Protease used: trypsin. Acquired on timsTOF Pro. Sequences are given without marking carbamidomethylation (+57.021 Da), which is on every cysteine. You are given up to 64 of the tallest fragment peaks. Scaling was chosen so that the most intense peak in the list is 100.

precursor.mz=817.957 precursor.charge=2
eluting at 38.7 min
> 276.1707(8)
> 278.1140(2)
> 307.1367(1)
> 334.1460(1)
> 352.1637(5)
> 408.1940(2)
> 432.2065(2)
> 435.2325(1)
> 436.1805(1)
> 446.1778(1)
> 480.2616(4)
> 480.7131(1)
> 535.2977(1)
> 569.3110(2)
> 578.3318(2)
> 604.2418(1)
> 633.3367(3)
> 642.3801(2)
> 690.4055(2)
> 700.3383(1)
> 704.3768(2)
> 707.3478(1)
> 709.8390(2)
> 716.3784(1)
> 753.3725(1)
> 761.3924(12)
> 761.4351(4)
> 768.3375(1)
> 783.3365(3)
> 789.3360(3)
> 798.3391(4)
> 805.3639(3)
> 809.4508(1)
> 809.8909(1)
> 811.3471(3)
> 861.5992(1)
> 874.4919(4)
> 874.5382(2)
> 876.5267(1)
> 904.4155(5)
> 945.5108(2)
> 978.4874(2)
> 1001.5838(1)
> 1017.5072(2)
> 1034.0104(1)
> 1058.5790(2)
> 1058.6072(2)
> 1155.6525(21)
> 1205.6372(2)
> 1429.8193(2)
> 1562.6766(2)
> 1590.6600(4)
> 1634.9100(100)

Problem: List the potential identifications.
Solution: {"GFFKPLAIGAPTPYR": "very strong, 99%"}

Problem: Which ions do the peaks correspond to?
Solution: precursor at 1634.9100, y_11 at 1155.6525, y_7 at 761.3924, b_3 at 352.1637, y_8 at 874.4919, b_4 at 480.2616, b_7 at 761.4351, y_5 at 633.3367, b_6 at 690.4055, y_6 at 704.3768, y_11^2 at 578.3318, y_12^2 at 642.3801, y_9 at 945.5108, y_10 at 1058.6072, precursor-NH3^2 at 809.4508, y_3 at 435.2325

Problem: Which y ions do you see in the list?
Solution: y3, y5, y6, y7, y8, y9, y10, y11 and y12.

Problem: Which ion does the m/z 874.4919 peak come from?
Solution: What appears at m/z 874.4919 is y_8, namely the last 8 residues (IGAPTPYR), charge 1+.